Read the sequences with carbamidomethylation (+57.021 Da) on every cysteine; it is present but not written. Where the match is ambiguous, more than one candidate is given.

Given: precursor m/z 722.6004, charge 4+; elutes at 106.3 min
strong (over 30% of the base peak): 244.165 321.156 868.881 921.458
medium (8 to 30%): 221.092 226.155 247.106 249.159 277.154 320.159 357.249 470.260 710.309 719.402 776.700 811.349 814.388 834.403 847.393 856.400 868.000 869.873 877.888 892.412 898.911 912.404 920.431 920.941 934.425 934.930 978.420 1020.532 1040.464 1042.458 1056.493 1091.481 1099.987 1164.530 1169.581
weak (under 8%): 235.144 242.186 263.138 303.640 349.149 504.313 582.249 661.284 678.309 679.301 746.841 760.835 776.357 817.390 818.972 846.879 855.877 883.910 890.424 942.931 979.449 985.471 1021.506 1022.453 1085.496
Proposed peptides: unidentified

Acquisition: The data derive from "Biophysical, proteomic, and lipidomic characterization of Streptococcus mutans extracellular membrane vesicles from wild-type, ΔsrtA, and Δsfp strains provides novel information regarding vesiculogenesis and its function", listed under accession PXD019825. The specimen is from Streptococcus mutans serotype C. Experimental condition: material: cytoplasmic membrane; medium: Terleckyj defined medium; genotype: sfp deletion. The protease used was trypsin. The measurements were made on Q Exactive HF.